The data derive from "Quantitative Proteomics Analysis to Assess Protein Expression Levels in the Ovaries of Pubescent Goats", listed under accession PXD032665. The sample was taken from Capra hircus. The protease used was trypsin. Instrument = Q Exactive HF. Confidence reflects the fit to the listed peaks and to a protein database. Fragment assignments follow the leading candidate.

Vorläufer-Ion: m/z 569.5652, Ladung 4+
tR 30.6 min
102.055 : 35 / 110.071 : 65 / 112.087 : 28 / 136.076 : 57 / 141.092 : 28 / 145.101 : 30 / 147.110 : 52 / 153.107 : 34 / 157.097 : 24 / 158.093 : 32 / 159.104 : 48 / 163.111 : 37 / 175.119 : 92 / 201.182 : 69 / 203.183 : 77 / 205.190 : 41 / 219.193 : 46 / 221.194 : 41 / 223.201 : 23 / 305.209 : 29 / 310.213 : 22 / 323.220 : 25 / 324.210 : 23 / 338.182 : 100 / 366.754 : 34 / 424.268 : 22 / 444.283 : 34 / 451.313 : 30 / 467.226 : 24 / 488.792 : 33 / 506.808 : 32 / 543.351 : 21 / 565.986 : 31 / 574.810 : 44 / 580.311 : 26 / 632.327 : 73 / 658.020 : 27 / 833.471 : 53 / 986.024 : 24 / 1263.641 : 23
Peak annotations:
  175.12 y1 +R
  338.18 y2 +Y
  467.23 y3 +E
  580.31 y4 +I
  506.81 y5²⁺ +K[+304.2054]
  324.21 b3²⁺ +[+304.2054]-RVS
  424.27 b5²⁺ +IS
  488.79 b6²⁺ +E
  574.81 b8²⁺ +GD
  1263.64 b9 +D
  632.33 b9²⁺
  565.99 b10³⁺ +K[+304.2054]
  158.09 y1-NH3
  543.35 b2-NH3
  102.06 imm(E)
  112.09 imm(R-NH3)
  136.08 imm(Y)
Candidates, best first:
#1 [+304.2054]-RVSISEGDDK[+304.2054]IEYR (99%)
Molecular formula: C84[13C]14H163N27[15N]2O32; Share of listed intensity explained: 44%; Cleavages seen: 9 of 13; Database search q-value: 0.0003; Source protein: Fibrillarin (FBL, A0A452FJT7); Organism: Capra hircus